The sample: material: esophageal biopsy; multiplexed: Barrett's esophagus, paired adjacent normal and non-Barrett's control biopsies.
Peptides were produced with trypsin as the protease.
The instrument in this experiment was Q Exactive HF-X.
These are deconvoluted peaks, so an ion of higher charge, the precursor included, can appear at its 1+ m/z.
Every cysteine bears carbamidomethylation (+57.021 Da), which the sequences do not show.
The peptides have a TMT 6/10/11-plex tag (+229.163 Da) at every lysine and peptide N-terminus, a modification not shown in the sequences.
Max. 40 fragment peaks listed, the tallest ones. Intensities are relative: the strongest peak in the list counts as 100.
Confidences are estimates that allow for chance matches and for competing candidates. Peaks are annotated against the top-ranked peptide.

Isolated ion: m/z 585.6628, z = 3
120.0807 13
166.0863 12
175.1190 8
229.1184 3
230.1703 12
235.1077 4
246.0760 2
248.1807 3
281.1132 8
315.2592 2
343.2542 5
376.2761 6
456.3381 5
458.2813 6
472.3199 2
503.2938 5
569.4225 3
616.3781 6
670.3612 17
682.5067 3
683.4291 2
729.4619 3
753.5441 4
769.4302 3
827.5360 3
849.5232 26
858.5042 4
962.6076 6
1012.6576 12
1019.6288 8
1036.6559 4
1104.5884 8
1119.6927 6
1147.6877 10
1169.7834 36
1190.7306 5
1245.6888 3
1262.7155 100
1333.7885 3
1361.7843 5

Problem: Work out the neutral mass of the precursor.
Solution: Evaluating 3 × (m/z − 1.00728) gives 1753.967 Da.

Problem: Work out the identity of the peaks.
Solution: 166.0863 y1; 281.1132 y2; 849.5232 b3; 962.6076 b4; 1019.6288 b5; 1147.6877 b6; 1262.7155 b7; 1361.7843 b8; 1245.6888 b7-NH3; 1119.6927 a6; 1333.7885 a8; 229.1184 DL internal; 120.0807 imm F; 230.1703 whole tag

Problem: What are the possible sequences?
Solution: KFDLGQDVIDF
Estimated confidence: near certain
Also possible: n/a

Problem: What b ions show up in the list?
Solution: b3, b4, b5, b6, b7 and b8.

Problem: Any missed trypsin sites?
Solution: 1 missed, following K1.

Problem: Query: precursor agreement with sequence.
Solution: Theoretical m/z 585.6625; mass error +0.5 ppm.

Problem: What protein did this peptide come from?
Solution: Rab GDP dissociation inhibitor alpha (GDI1, P31150), residues 174 to 184 (other genes whose proteins hold it: 1).